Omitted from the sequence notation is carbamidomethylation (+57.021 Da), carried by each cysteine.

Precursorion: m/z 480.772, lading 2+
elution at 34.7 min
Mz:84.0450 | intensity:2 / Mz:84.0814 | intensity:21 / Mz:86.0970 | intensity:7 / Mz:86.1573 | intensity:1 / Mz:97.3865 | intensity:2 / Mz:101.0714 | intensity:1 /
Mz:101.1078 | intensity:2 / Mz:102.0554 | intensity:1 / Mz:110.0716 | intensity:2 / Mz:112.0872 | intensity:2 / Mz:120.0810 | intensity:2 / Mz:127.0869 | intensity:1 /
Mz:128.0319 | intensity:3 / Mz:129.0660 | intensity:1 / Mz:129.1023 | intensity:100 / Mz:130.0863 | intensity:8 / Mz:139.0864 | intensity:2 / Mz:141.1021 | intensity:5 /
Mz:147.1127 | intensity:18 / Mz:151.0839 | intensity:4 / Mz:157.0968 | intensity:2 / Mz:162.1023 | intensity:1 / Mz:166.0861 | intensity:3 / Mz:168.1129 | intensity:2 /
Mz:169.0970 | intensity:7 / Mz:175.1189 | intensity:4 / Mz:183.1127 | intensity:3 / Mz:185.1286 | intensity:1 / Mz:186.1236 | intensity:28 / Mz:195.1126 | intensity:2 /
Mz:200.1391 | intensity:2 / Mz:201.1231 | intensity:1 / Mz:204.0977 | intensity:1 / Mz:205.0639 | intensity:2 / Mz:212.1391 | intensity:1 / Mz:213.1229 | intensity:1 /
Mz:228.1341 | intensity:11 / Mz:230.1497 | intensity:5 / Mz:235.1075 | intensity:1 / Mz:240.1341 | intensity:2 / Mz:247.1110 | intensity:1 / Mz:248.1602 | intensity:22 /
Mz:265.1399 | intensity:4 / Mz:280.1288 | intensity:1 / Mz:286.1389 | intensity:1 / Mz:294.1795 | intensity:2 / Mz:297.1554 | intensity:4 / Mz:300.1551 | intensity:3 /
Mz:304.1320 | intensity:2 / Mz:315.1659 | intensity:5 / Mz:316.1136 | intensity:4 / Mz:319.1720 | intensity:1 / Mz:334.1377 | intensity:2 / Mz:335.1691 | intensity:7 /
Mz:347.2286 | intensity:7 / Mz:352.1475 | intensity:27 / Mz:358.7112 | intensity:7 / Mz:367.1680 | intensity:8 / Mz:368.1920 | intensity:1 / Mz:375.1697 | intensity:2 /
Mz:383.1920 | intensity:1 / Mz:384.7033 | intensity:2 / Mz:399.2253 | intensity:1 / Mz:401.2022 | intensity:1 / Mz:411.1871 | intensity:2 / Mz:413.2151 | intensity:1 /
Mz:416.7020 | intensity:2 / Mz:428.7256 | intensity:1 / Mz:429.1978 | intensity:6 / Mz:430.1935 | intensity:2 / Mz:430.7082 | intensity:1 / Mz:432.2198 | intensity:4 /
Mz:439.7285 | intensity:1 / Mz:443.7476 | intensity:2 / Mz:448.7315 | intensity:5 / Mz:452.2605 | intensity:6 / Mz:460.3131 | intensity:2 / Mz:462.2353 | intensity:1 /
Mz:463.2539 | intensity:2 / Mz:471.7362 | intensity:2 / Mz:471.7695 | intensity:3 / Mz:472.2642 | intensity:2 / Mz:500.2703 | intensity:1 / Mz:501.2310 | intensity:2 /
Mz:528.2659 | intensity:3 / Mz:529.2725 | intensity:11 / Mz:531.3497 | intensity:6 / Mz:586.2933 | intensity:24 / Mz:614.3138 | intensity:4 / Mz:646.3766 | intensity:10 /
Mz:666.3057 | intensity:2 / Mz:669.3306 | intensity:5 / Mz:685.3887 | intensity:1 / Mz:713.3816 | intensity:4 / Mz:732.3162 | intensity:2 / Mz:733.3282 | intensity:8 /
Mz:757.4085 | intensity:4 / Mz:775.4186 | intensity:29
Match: GKEDALVTK (prob. 99%)
Calculated monoisotopic mass: 959.5288 Da | Explained intensity: 60% | Bond coverage: 8 of 8 | Protein: rRNA 2'-O-methyltransferase fibrillarin (FBL, P22087) | Position in protein: 101-109 | Protein's organism: Homo sapiens
Fragment annotation: {"129.1023": "y1-H2O", "775.4186": "y7", "186.1236": "b2", "248.1602": "y2", "84.0814": "immonium K-NH3", "147.1127": "y1", "646.3766": "y6", "130.0863": "y1-NH3", "347.2286": "y3", "86.0970": "immonium L/I", "169.0970": "b2-NH3", "429.1978": "int. EDAL", "531.3497": "y5", "452.2605": "y8++", "315.1659": "b3", "230.1497": "y2-H2O", "316.1136": "int. EDA", "614.3138": "b6", "297.1554": "b3-H2O", "757.4085": "y7-H2O", "713.3816": "b7", "300.1551": "int. DAL", "471.7695": "prec-H2O++", "443.7476": "y8-NH3++", "430.1935": "b4", "460.3131": "y4", "84.0450": "immonium E-H2O", "101.1078": "immonium K", "168.1129": "b2-H2O", "501.2310": "b5", "102.0554": "immonium E", "399.2253": "int. DALV", "685.3887": "a7"}

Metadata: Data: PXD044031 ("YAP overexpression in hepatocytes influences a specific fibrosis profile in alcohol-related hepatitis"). Derived from Homo sapiens. Conditions of this sample: material: liver tissue; extract: insoluble fraction (RIPA pellet re-extraction). The protease here was trypsin. MS instrument: Q Exactive Plus | fragmentation: HCD.